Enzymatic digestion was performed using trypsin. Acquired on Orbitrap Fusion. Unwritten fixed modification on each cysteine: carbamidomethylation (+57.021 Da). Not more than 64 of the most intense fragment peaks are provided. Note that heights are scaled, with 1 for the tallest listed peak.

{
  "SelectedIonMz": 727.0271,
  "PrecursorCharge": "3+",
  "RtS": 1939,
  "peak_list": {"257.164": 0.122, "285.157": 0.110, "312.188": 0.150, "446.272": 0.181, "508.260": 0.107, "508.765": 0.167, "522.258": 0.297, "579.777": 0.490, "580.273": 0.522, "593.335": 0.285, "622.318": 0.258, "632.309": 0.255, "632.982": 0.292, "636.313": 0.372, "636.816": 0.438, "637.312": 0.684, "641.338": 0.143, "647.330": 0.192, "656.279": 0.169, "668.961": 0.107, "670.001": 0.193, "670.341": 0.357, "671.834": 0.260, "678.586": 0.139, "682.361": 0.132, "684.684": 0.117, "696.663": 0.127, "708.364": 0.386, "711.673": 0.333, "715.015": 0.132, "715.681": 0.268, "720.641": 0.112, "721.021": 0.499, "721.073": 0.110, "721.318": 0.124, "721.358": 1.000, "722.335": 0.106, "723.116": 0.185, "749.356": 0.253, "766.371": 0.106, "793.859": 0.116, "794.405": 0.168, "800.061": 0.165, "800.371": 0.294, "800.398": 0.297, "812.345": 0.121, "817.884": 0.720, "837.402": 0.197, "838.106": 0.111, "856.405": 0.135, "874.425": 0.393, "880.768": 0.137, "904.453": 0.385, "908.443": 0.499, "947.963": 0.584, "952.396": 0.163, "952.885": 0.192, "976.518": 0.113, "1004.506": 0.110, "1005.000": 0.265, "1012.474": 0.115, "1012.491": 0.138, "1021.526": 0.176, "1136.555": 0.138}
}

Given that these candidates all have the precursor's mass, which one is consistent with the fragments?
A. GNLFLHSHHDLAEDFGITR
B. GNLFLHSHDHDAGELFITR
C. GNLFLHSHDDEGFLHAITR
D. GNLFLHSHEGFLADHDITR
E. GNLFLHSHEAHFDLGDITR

Answer: A

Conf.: 99%
Peak labels: 257.164 is a3, 285.157 is b3, 446.272 is y4, 522.258 is b9^2, 579.777 is b10^2, 580.273 is b10^2 isotope, 593.335 is y5, 632.309 is y16^3, 636.313 is b11^2, 636.816 is b11^2 isotope, 637.312 is y11^2, 670.001 is y17^3, 670.341 is y17^3 isotope, 671.834 is b12^2, 682.361 is b6, 708.364 is y6, 721.021 is p-H2O^3, 721.358 is p-NH3^3, 749.356 is y13^2, 793.859 is b14^2, 817.884 is y14^2, 837.402 is y7, 874.425 is y15^2, 908.443 is y8, 947.963 is y16^2, 1004.506 is y17^2, 1021.526 is y9, 1136.555 is y10